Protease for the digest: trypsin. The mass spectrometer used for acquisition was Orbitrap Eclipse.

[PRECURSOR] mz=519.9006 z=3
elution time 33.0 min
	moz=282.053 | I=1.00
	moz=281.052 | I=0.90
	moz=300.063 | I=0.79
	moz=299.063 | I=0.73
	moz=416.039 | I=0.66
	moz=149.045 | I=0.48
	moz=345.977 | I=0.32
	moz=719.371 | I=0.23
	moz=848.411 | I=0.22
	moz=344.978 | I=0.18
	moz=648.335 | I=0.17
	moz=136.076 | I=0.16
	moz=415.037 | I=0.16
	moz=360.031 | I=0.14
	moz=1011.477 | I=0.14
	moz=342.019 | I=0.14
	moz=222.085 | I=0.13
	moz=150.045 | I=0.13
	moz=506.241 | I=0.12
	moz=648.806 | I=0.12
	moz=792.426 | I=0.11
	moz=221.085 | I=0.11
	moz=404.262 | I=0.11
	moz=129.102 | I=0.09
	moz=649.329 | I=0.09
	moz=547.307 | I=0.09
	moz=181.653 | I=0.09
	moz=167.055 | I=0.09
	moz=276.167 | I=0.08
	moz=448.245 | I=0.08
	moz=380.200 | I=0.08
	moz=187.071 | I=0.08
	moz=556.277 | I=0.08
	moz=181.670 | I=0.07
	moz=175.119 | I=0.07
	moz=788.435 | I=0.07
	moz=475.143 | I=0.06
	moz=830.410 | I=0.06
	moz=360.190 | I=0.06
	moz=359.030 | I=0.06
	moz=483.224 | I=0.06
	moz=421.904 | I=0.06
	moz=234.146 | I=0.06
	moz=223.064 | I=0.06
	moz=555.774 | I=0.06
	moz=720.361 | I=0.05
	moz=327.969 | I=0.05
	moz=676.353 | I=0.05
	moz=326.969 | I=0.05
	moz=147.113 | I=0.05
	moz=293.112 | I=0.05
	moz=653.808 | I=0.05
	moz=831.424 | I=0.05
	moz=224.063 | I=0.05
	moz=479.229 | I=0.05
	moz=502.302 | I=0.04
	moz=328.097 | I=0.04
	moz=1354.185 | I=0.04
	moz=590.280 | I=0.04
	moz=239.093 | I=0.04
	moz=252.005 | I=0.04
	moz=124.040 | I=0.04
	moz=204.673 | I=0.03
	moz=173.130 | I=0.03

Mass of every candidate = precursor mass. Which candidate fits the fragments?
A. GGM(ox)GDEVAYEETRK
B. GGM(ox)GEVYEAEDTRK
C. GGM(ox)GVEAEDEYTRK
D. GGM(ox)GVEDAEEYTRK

Result: B, GGM(ox)GEVYEAEDTRK. In terms of matched b and y ions, the counts are 3 for A, 10 for B, 5 for C and 5 for D.

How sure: very strong
Annotation:
ion	m/z
y1	147.11
y3	404.26
y5	648.34
y6	719.37
y6^2	360.19
y7	848.41
y8	1011.48
y8^2	506.24
y9^2	555.77
y11^2	648.81
y1-H2O	129.10
y7-H2O	830.41
b6-CH4SO	483.22
immonium Y	136.08
y9^2 isotope	556.28